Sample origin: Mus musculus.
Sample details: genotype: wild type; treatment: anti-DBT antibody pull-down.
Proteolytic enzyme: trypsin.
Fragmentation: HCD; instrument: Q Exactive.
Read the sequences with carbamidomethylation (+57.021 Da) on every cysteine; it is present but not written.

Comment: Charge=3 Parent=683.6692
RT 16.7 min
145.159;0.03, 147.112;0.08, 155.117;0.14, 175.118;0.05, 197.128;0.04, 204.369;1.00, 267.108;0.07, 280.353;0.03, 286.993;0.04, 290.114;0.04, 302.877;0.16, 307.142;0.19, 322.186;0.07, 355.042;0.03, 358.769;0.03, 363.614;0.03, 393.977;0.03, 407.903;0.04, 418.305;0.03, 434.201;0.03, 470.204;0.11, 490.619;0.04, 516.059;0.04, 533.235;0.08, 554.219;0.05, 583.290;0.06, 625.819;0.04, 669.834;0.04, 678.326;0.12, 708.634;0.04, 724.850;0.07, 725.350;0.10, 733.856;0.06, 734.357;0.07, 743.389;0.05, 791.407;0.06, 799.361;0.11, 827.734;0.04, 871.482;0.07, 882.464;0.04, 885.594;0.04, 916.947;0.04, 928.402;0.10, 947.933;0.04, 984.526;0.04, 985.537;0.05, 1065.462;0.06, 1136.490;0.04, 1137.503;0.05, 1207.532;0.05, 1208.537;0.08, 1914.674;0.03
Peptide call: [Delta:H(2)C(2)]-KALDSTTVAAHESEIYCK
ID confidence: 90%
Mods: an acetaldehyde adduct on the N-terminus; Calculated monoisotopic mass: 2047.9885 Da; Precursor error: -1.3 ppm; Bond coverage: 11 of 17; Protein: Cysteine and glycine-rich protein 3 (Csrp3, P50462); Residues the ladder does not order: A2-T7, S13-E14
Fragment assignments: 307.142 -> y2, 155.117 -> b1, 470.204 -> y3, 799.361 -> y6, 928.402 -> y7, 725.350 -> b14-H2O^2 iso1, 147.112 -> y1, 1208.537 -> y10 iso1, 533.235 -> y8^2, 734.357 -> b14^2 iso1, 724.850 -> b14-H2O^2, 583.290 -> y4, 1065.462 -> y8, 733.856 -> b14^2, 1207.532 -> y10, 1137.503 -> y9 iso1, 743.389 -> b7, 985.537 -> b10 iso1, 1136.490 -> y9, 947.933 -> y17^2, 984.526 -> b10, 625.819 -> b12^2, 290.114 -> y2-NH3